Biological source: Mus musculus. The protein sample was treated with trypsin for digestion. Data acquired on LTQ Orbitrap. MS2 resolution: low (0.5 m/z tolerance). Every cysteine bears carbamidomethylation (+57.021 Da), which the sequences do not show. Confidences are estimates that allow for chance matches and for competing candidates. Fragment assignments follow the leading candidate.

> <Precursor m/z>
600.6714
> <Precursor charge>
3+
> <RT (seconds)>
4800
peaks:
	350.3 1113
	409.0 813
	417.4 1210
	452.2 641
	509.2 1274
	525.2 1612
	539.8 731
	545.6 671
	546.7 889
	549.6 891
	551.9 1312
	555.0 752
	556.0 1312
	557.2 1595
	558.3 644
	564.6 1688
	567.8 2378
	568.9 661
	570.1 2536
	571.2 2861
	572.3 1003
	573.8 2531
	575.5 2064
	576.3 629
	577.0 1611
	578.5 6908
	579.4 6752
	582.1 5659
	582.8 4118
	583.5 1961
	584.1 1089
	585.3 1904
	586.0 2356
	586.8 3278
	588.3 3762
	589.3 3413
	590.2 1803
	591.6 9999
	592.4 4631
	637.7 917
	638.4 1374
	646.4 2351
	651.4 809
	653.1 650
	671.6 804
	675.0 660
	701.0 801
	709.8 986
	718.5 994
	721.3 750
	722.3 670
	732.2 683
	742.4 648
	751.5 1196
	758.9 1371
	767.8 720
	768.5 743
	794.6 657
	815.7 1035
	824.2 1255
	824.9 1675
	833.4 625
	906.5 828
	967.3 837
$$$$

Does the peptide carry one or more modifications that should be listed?
Yes. Modification entry: a heavy SILAC label on K16.

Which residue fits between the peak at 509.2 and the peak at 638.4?
The difference is 129.2, which corresponds to glutamate (E), residue mass 129.0.

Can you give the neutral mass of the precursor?
Using (m/z − 1.00728) × 3, the mass is 1798.992 Da.

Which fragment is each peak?
509.2 = y5; 638.4 = y6; 751.5 = y7; 833.4 = b7; 417.4 = b7^2+; 525.2 = b9^2+; 582.1 = b10^2+; 646.4 = b11^2+; 675.0 = b12^2+; 767.8 = b14^2+; 718.5 = b13^2+ or y13^2+

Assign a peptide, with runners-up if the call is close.
LHNNQLISELEGSVIK(+6.02)
Probability: 0.99

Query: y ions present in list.
y5, y6 and y7.

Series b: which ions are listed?
b7, b9, b10, b11, b12 and b14.